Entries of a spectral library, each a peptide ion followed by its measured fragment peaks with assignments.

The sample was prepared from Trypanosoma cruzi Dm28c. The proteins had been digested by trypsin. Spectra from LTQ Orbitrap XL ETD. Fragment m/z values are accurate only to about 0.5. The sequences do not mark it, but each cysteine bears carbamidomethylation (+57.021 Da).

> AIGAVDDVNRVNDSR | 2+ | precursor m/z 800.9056
[245.1,37] [y2-NH3]
[262.1,534] [y2]
[263.2,48]
[313.3,23] [b4]
[341.2,13]
[370.3,16]
[412.3,26] [b5]
[462.8,28]
[470.0,15]
[471.2,15]
[472.2,17]
[474.4,24]
[480.3,75] [y8(2+)]
[481.4,14]
[486.0,17]
[494.3,17]
[525.3,16]
[529.4,13]
[537.9,231] [y9(2+)]
[538.8,19]
[586.8,15]
[590.4,41] [y5]
[591.0,29]
[624.3,16]
[632.8,19]
[642.4,27] [b7]
[650.8,13]
[655.3,15]
[663.3,15]
[678.8,15]
[680.4,29] [y12(2+)]
[681.3,16]
[682.6,36]
[690.5,14]
[698.4,149]
[699.4,48]
[700.4,53]
[708.8,41]
[709.5,38]
[721.8,15]
[726.3,13]
[727.2,21]
[729.4,15]
[730.4,15]
[731.5,16]
[735.2,64]
[737.4,22]
[739.4,27]
[741.3,26] [b8]
[746.4,16]
[755.4,16]
[757.4,16]
[761.5,24]
[765.6,44] [y14(2+)]
[766.4,35]
[770.1,47]
[771.1,25]
[775.6,27]
[813.4,120]
[814.4,86]
[825.1,22]
[826.5,22]
[843.4,44] [y7-NH3]
[844.4,38]
[899.5,17]
[929.6,12]
[942.5,42] [y8-NH3]
[943.4,33]
[959.6,60] [y8]
[960.5,48]
[998.6,15]
[1002.7,15]
[1011.6,18]
[1015.6,13]
[1057.5,35] [y9-NH3]
[1074.8,15]
[1110.6,34] [b11]
[1111.7,17] [b11 isotope]
[1127.7,15]
[1129.6,34]
[1155.6,42]
[1172.5,51] [y10-NH3]
[1173.5,59]
[1224.5,25] [b12]
[1229.5,16]
[1241.7,17]
[1269.7,14]
[1271.6,22] [y11-NH3]
[1304.7,28]
[1321.8,22]
[1322.6,75] [b13-NH3]
[1323.6,38] [b13-NH3 isotope]
[1324.5,24]
[1339.6,999] [b13]
[1340.6,681] [b13 isotope]
[1341.6,280]
[1356.6,30]
[1399.5,37]
[1400.8,14]
[1427.6,16]
Confidence in the match: 99%

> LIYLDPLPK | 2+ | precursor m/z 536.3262
[199.2,178] [a2]
[200.2,15]
[221.0,14]
[227.1,186] [b2 or y2-NH3]
[228.2,15]
[244.3,24] [y2]
[281.1,276]
[299.2,11]
[341.1,16]
[345.3,27]
[390.3,79] [b3]
[392.2,14]
[395.3,14]
[415.1,32]
[418.3,12]
[423.4,125] [y7(2+)]
[454.3,132] [y4]
[455.3,28] [y4 isotope]
[461.3,11]
[475.3,39] [a4]
[480.0,34] [y8(2+)]
[482.3,16]
[483.3,66]
[485.1,27]
[490.2,11]
[491.3,16]
[500.4,18]
[501.2,11]
[502.2,11]
[503.2,275] [b4]
[504.3,31] [b4 isotope]
[569.4,165] [y5]
[570.3,33] [y5 isotope]
[618.5,55] [b5]
[619.4,17] [b5 isotope]
[627.8,11]
[682.4,143] [y6]
[683.5,63] [y6 isotope]
[697.4,13]
[698.0,19]
[708.0,12]
[828.5,53] [b7]
[829.5,14] [b7 isotope]
[845.5,999] [y7]
[846.4,395] [y7 isotope]
[847.4,18]
Confidence in the match: 99%

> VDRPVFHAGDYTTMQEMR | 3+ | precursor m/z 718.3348
[306.1,133] [y2]
[371.2,82] [b3]
[381.1,37]
[403.9,64]
[412.3,500]
[413.2,47]
[426.3,400] [b7(2+)]
[427.3,42]
[435.2,49] [y3]
[440.9,136]
[447.6,45]
[448.3,50]
[461.9,283] [b8(2+)]
[462.8,45]
[472.3,41]
[490.3,178] [b9(2+)]
[500.3,46]
[508.5,40]
[528.2,43]
[539.1,111]
[547.9,999] [b10(2+)]
[548.8,140]
[563.3,182] [y4]
[564.3,61] [y4 isotope]
[565.3,35]
[566.3,33]
[567.3,154] [b5]
[572.0,34]
[573.0,50]
[614.6,38]
[615.4,224]
[616.3,57]
[625.2,39]
[629.5,310] [b11(2+)]
[630.2,56]
[632.3,37]
[634.8,58]
[635.8,33]
[641.1,69]
[643.0,73]
[645.5,35]
[647.0,190] [y16(3+)]
[647.7,104]
[651.6,40]
[655.3,34]
[657.6,78]
[658.4,40]
[659.4,41]
[661.6,35]
[670.9,248] [b12-H2O(2+)]
[671.9,87]
[673.6,92]
[679.9,157] [b12(2+)]
[681.0,34]
[683.3,45]
[686.3,366] [a6]
[687.4,165]
[688.4,63]
[691.5,55]
[692.4,33]
[694.3,232] [y5]
[695.3,69] [y5 isotope]
[730.3,41] [b13(2+)]
[787.0,46]
[788.0,33]
[794.0,43]
[795.3,431] [y6]
[796.3,229] [y6 isotope]
[797.4,99]
[804.8,34]
[851.3,329] [b7]
[852.4,154] [b7 isotope]
[853.5,36]
[860.1,140] [b15(2+)]
[861.1,68]
[879.4,34]
[892.0,110] [y15(2+)]
[893.0,40]
[896.3,430] [y7]
[897.3,177] [y7 isotope]
[898.3,91]
[915.6,49]
[922.4,41] [b8]
[924.6,266] [b16(2+)]
[925.5,98]
[1059.3,272] [y8]
[1060.4,179] [y8 isotope]
[1061.4,76]
[1094.5,41] [b10]
[1095.5,34] [b10 isotope]
[1174.4,101] [y9]
[1175.3,54] [y9 isotope]
[1176.3,38]
[1231.4,348] [y10]
[1232.4,172] [y10 isotope]
[1233.5,64]
[1234.5,37]
[1302.4,161] [y11]
[1303.4,110] [y11 isotope]
[1304.5,41]
Confidence in the match: 99%

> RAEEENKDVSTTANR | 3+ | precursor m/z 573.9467
[226.1,92]
[228.2,40] [b2]
[357.2,86] [b3]
[358.2,44]
[360.2,82] [y3]
[393.8,68]
[402.9,69]
[420.5,94]
[421.2,50]
[429.2,64] [b7(2+)]
[448.3,40]
[451.3,39]
[458.3,51]
[461.3,212] [y4]
[462.3,36] [y4 isotope]
[463.4,48]
[468.3,46]
[469.3,139]
[470.3,39]
[473.1,46]
[477.9,439] [b13(3+) or b8-H2O(2+)]
[478.9,135]
[483.3,36]
[486.6,710] [b8(2+)]
[487.3,358]
[491.5,45]
[492.4,36]
[493.3,50]
[496.3,90] [y9(2+)]
[497.3,36]
[499.4,52]
[500.3,75]
[501.3,51]
[504.5,74]
[505.3,42]
[508.1,44]
[509.0,44]
[510.2,67]
[511.3,43]
[512.5,43]
[513.4,77]
[514.3,69]
[518.4,87]
[519.3,39]
[521.4,66]
[522.3,154]
[523.4,93]
[525.5,39]
[526.3,56]
[527.4,187] [b9-H2O(2+)]
[528.3,226]
[529.3,124]
[530.4,60]
[531.4,55]
[532.8,75]
[533.9,68]
[535.6,44]
[536.4,470] [b9(2+)]
[537.3,137]
[538.2,124]
[539.1,107]
[540.0,49]
[541.1,73]
[542.0,104]
[543.0,109]
[544.3,159] [y10-H2O(2+) or y5-H2O]
[545.3,235] [y5-NH3]
[546.5,129]
[547.2,83]
[547.9,56]
[549.2,41]
[564.5,64]
[587.2,69]
[602.7,60]
[609.6,36]
[612.5,37]
[613.3,111]
[614.3,41]
[615.3,373] [b5]
[616.3,151] [b5 isotope]
[617.6,38]
[631.5,54]
[632.4,110]
[649.3,999] [y6]
[650.3,281] [y6 isotope]
[651.4,36]
[712.3,51] [b6-NH3]
[713.1,36]
[729.3,274] [b6]
[730.3,150] [b6 isotope]
[731.3,46]
[746.3,161]
[747.4,93]
[748.4,506] [y7]
[749.4,195] [y7 isotope]
[857.4,102] [b7]
[858.4,49] [b7 isotope]
[863.4,407] [y8]
[864.4,157] [y8 isotope]
[972.4,37] [b8]
Confidence in the match: 99%

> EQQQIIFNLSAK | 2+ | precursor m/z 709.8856
[240.1,60] [b2-H2O]
[257.1,71]
[305.1,110] [y3]
[368.2,118] [b3-H2O]
[369.3,44]
[385.3,34]
[418.3,73] [y4]
[479.3,59]
[487.2,40]
[496.2,397] [b4-H2O]
[497.3,95]
[515.4,40] [y5-NH3]
[532.3,321] [y5]
[533.4,76] [y5 isotope]
[558.3,86]
[564.1,134]
[565.3,61]
[567.5,35]
[572.6,133]
[573.5,35]
[576.4,52]
[581.4,184] [y10(2+)]
[582.4,41]
[592.3,79]
[609.3,752] [b5-H2O]
[610.4,225] [b5-H2O isotope]
[611.6,51]
[617.5,544]
[618.4,108]
[620.9,62]
[627.4,81] [b5]
[628.4,33] [b5 isotope]
[629.4,31]
[645.4,38]
[646.4,35]
[647.4,38]
[648.4,40]
[649.7,32]
[650.4,31]
[655.7,74]
[661.1,84]
[662.2,59]
[663.4,71]
[664.3,90]
[665.5,42]
[670.3,38]
[673.3,46]
[674.2,51]
[676.4,89]
[677.4,89]
[679.4,930] [y6]
[680.4,270] [y6 isotope]
[681.4,45]
[682.4,43]
[683.5,59]
[722.4,145] [b6-H2O]
[723.4,44]
[740.5,60] [b6]
[751.0,82]
[752.2,35]
[768.1,105]
[775.5,45] [y7-NH3]
[777.0,374]
[781.5,31]
[783.9,119]
[784.8,62]
[789.4,97]
[792.5,999] [y7]
[793.5,294] [y7 isotope]
[807.3,54]
[833.2,38]
[836.2,42]
[840.7,44]
[842.1,40]
[844.6,47]
[845.7,243]
[846.6,41]
[868.8,54]
[869.6,34]
[870.4,37] [b7-NH3]
[878.5,41]
[880.7,57]
[886.3,76]
[887.5,60]
[888.5,53]
[905.5,320] [y8]
[906.6,101] [y8 isotope]
[921.8,40]
[1006.6,49]
[1007.7,35]
[1008.6,43]
[1033.6,188] [y9]
[1034.6,56] [y9 isotope]
[1096.6,132] [b9-H2O]
[1097.6,34]
[1114.6,37] [b9]
[1120.5,38]
[1161.7,58] [y10]
[1162.6,49] [y10 isotope]
[1219.7,41]
Confidence in the match: 99%